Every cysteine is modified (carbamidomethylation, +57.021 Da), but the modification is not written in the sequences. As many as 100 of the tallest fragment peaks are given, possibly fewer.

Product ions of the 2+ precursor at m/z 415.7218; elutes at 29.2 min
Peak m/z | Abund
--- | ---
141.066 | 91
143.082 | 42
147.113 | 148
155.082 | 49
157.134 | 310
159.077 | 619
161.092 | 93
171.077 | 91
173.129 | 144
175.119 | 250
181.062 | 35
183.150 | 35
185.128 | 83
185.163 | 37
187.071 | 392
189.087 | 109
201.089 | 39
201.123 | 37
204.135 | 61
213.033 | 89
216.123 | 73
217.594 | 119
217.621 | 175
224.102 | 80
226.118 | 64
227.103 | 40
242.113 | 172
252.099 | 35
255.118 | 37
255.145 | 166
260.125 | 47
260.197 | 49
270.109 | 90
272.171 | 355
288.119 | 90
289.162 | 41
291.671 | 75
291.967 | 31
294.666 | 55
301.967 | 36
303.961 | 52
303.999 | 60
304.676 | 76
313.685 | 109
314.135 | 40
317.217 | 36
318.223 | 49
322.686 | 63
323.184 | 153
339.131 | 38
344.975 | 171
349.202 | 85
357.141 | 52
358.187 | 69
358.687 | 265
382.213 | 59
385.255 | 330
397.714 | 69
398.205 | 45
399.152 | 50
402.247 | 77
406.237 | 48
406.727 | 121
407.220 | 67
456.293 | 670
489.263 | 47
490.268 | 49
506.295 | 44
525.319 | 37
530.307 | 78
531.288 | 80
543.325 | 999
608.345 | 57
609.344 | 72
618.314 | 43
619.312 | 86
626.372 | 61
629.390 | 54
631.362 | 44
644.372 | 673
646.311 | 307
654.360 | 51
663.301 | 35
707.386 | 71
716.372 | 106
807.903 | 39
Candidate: DATSALPR
Assignment confidence: very strong, 99%
Theoretical neutral mass: 829.4294 Da
Mass error: -0.4 ppm
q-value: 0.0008
Organism: Danio rerio
Peak labels:
y5	543.325
y6	644.372
y4	456.293
a2	159.077
b2	187.071
y2	272.171
y3	385.255
int. AL-28	157.134
y1	175.119
y2-17	255.145
int. TS	189.087
y6-18^2	313.685
int. TS-28	161.092
int. TS-18	171.077
b3	288.119
b3-18	270.109
y7-18^2	349.202
int. AL	185.128
y6^2	322.686
b4-18	357.141
a3	260.125
y5-18	525.319

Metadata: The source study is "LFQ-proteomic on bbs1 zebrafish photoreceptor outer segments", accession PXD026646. Material from Danio rerio was analysed. Sample details: material: photoreceptor outer segments (retina); genotype: bbs1 knockout; time: adult, 5 months; extract: sucrose gradient enriched outer segments. The sample was digested using trypsin. Instrument: Q Exactive HF, HCD.